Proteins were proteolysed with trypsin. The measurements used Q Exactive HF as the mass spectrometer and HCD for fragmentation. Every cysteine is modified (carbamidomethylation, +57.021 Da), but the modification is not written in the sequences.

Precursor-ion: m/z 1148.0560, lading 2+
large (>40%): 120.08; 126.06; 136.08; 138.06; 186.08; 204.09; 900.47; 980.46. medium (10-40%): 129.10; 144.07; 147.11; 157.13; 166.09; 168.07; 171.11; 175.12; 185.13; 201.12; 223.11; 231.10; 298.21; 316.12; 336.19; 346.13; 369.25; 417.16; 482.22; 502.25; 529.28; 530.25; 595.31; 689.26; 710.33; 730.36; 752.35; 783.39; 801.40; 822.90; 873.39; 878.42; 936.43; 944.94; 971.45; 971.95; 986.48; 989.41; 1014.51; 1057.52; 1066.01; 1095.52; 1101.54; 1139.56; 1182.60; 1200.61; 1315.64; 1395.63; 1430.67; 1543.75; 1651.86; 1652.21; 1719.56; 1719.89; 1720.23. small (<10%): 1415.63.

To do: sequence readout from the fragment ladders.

The neutral mass of the precursor (m/z 1148.0560, 2+) is 2294.097 Da.

The y series is read from the C-terminus and starts from water plus a proton (19.018):
y1 166.09: +147.07 = F
y2 223.11: +57.02 = G
y3 336.19: +113.08 = L/I
y? 752.35: +416.16 = an open gap
y? 980.46: +228.11 = a gap that may be D + L/I, or E + V, or M + P (this step gives no order)
y? 1395.63: +415.17 = an open gap
Mass difference, last y ion to MH+: 899.47 = an open gap

b ladder, starting at 1.007 for a proton, read from the N-terminus:
b2 185.13: +184.12 = a gap that may be A + L/I (this step gives no order)
b3 298.21: +113.08 = L/I
b4 369.25: +71.04 = A
b5 529.28: +160.03 = C(+57.02)
b? 730.36: +201.08 = a gap that may be N + S (this step gives no order)
b? 801.40: +71.04 = A
b? 900.47: +99.07 = V
b? 1014.51: +114.04 = N
b? 1101.54: +87.03 = S
b? 1200.61: +99.07 = V
b? 1315.64: +115.03 = D
b? 1430.67: +115.03 = D
b? 1543.75: +113.08 = L/I

Combined: [184.12]LAC[201.08]AVNSVDDL[416.16]LGF. These steps give only the mass of each gap. Read L as L or I.

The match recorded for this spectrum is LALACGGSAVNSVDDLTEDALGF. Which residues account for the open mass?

184.12: LA, 184.121 by calculation
201.08: GGS, 201.075 by calculation
416.16: TEDA, 416.154 by calculation
Whole peptide: calculated 2294.074 Da, measured 2294.097.

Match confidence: 0.99
Explained peaks: 166.09 (y1), 223.11 (y2), 336.19 (y3), 752.35 (y7), 980.46 (y9), 1395.63 (y13), 185.13 (b2), 298.21 (b3), 369.25 (b4), 529.28 (b5), 730.36 (b8), 801.40 (b9), 900.47 (b10), 1014.51 (b11), 1101.54 (b12), 1200.61 (b13), 1315.64 (b14), 1430.67 (b15), 1543.75 (b16), 783.39 (b9-H2O), 1182.60 (b13-H2O), 157.13 (a2), 316.12 (int. EDA), 346.13 (int. TED), 417.16 (int. SVDD), 120.08 (imm(F))